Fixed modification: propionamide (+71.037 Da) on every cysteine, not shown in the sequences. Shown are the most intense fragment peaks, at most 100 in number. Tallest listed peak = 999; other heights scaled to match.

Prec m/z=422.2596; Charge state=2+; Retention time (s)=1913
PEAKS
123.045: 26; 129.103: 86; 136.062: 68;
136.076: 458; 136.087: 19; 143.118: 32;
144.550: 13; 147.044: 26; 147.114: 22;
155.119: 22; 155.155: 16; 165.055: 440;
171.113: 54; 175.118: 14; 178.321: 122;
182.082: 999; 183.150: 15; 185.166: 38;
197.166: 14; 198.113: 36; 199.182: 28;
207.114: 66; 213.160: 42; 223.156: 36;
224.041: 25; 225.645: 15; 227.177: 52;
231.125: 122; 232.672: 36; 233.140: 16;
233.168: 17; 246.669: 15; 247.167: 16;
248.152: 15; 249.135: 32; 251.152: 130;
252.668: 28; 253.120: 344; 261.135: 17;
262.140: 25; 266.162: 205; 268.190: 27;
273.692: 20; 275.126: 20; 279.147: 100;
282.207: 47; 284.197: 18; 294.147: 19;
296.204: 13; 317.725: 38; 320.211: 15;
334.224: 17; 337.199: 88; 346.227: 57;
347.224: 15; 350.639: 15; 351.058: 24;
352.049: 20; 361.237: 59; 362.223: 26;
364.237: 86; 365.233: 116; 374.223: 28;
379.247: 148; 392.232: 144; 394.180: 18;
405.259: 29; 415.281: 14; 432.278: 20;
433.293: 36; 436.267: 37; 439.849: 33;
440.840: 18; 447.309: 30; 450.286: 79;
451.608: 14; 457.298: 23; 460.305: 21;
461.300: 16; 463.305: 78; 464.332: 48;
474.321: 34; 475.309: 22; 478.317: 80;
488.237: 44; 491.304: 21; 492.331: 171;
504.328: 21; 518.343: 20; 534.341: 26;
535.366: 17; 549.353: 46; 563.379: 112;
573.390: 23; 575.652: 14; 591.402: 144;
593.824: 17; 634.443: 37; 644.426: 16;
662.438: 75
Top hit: KHLLVAY [0.90]
Modifications: none; Formula: C41H66N10O9; Theoretical neutral mass: 842.5014 Da; Error: +3.8 ppm; Share of listed intensity explained: 54%; Bond coverage: 5 of 6; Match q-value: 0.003; Observed mass: 842.505 Da; Termini: one end was not made by the enzyme
Peak identities:
182.082 y1
136.076 imm Y
253.120 y2
266.162 b2
492.331 b4
379.247 b3
591.402 b5
251.152 int(HL)
364.237 int(HLL)
463.305 int(HLLV)
662.438 b6
361.237 b3-H2O
171.113 int(VA)
227.177 int(LL)
213.160 int(LV)
185.166 int(LV-CO)
634.443 a6
223.156 int(HL-CO)
474.321 b4-H2O
249.135 b2-NH3
143.118 int(VA-CO)
199.182 int(LL-CO)
362.223 b3-NH3
573.390 b5-H2O
475.309 b4-NH3
284.197 int(LVA)
644.426 b6-H2O
246.669 b4^2+
248.152 b2-H2O
296.204 b5^2+

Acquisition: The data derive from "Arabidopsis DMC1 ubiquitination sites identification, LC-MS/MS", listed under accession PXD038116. Sample details: organism: Arabidopsis thaliana; material: recombinant DMC1 protein purified from Escherichia coli; treatment: in vitro ubiquitination assay. The protease used was trypsin. The instrument in this experiment was Orbitrap Fusion Lumos.